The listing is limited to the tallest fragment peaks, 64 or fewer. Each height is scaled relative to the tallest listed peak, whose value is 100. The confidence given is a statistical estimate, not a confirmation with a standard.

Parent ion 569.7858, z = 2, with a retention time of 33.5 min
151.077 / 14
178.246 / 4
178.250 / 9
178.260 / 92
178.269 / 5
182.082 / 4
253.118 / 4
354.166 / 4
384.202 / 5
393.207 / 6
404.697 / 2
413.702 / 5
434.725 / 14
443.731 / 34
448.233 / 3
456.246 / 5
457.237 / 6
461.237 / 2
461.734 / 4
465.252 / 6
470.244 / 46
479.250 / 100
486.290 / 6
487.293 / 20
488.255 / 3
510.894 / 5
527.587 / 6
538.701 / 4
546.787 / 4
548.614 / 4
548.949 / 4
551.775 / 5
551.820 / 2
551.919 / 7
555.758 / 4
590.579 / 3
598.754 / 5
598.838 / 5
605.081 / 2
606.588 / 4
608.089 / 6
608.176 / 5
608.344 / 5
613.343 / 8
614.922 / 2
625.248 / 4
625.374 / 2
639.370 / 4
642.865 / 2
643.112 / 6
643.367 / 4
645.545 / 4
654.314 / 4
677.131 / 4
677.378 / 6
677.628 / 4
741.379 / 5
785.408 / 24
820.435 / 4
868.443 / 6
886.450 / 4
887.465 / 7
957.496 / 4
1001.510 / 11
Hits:
#1 HNRYTITAY (99%)
Modified residues: none; Elemental formula: C51H75N15O15; Theoretical neutral mass: 1137.5567 Da; Precursor error: +0.3 ppm; Explained intensity: 46%; Cleavages seen: 5 of 8; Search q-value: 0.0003; Protein match: Coagulation factor XIII A chain (F13A1, P00488); Protein positions: 545-553; Organism: Homo sapiens; Measured neutral mass: 1137.557 Da; Stretches of unproven order: R3-I6
Peak labels: 182.082 y1 | 253.118 y2 | 354.166 y3 | 887.465 y7 | 1001.510 y8 | 785.408 b6 | 393.207 b6²⁺ | 886.450 b7 | 443.731 b7²⁺ | 957.496 b8 | 479.250 b8²⁺ | 654.314 b5-H2O | 384.202 b6-H2O²⁺ | 868.443 b7-H2O | 434.725 b7-H2O²⁺ | 470.244 b8-H2O²⁺

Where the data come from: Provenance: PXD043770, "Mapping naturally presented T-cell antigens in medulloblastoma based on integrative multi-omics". organism=Homo sapiens. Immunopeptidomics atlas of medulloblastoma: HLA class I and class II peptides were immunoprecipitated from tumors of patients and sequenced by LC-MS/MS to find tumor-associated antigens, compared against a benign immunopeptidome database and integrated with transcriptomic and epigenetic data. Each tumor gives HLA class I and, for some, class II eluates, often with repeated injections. Experimental condition: material: brain tumor tissue; clinical group: medulloblastoma; extract: HLA class I immunoprecipitation (W6/32). Prep note: protease digestion skipped. Peptides were fragmented with CID and the spectra were recorded on Orbitrap Fusion Lumos.